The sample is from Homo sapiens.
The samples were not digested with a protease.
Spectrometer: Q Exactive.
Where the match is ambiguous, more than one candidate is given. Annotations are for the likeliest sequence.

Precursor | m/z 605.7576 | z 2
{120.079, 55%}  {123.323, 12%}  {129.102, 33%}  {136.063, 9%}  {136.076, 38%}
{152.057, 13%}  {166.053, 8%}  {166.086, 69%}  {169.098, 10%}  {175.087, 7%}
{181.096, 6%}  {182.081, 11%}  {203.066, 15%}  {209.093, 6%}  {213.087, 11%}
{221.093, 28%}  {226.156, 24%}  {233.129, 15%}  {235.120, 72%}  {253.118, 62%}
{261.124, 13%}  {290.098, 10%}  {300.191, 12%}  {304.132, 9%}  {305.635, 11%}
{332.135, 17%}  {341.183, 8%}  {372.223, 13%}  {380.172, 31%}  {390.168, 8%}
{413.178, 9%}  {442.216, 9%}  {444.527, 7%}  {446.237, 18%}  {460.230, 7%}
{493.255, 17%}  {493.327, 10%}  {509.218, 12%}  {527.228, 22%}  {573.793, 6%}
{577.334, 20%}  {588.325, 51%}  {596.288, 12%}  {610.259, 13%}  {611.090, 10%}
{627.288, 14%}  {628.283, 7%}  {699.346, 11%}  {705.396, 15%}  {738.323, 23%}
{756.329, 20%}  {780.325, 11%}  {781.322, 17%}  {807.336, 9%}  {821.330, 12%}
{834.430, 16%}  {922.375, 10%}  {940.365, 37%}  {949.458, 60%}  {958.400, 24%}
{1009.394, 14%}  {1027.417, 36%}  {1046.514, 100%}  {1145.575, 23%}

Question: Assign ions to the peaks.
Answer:
immonium F: 120.079
immonium Y: 136.076
y1: 166.086
internal SD: 203.066
internal PY-CO: 233.129
b2: 235.120
y2: 253.118
internal PY: 261.124
internal SDS: 290.098
b5-H2O^2+: 305.635
b3-H2O: 380.172
internal PYE: 390.168
b7-H2O^2+: 413.178
b4-H2O: 509.218
b4: 527.228
b5-H2O: 610.259
b5: 628.283
b6-H2O: 738.323
b6: 756.329
b8-H2O: 940.365
b8: 958.400
b9-H2O: 1027.417

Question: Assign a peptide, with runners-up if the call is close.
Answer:
1. HPYETQSDSF | 99%